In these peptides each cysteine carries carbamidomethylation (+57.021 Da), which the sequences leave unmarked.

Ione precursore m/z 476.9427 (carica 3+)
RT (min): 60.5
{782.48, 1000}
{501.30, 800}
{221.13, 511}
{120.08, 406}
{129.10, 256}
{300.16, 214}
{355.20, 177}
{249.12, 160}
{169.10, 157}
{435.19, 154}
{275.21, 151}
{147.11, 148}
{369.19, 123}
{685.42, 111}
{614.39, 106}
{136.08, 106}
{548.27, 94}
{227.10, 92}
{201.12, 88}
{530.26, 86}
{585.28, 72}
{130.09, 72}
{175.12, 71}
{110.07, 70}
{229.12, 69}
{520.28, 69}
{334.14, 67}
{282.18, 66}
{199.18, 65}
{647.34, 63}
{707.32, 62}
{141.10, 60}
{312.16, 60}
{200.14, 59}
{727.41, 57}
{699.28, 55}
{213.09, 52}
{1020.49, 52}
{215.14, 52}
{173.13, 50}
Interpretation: TFADLVPAIPEKK
ID confidence: near certain, 99%
Elemental formula: C67H109N15O19
Calculated monoisotopic mass: 1427.8024 Da
Intensity explained: 84%
Bond coverage: 9 of 12
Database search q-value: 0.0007
Residues whose order the peaks leave open: T1-F2, A3-D4, P10-E11
Fragment ions: {"imm F": 120.08, "y_1-H2O": 129.10, "y_1-NH3": 130.09, "internal-PA-CO": 141.10, "y_1": 147.11, "internal-PA": 169.10, "internal-DL-CO": 201.12, "a_2": 221.13, "internal-PE": 227.10, "internal-DL": 229.12, "b_2": 249.12, "y_2": 275.21, "internal-PAI": 282.18, "internal-ADL": 300.16, "internal-FAD": 334.14, "internal-PEK": 355.20, "b_4": 435.19, "y_4": 501.30, "a_5": 520.28, "b_5-H2O": 530.26, "b_5": 548.27, "y_5": 614.39, "b_6": 647.34, "y_6": 685.42, "y_7": 782.48}

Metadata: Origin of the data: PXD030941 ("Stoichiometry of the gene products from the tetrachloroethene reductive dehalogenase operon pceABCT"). The digest was prepared with trypsin. Spectra from Orbitrap Exploris 480.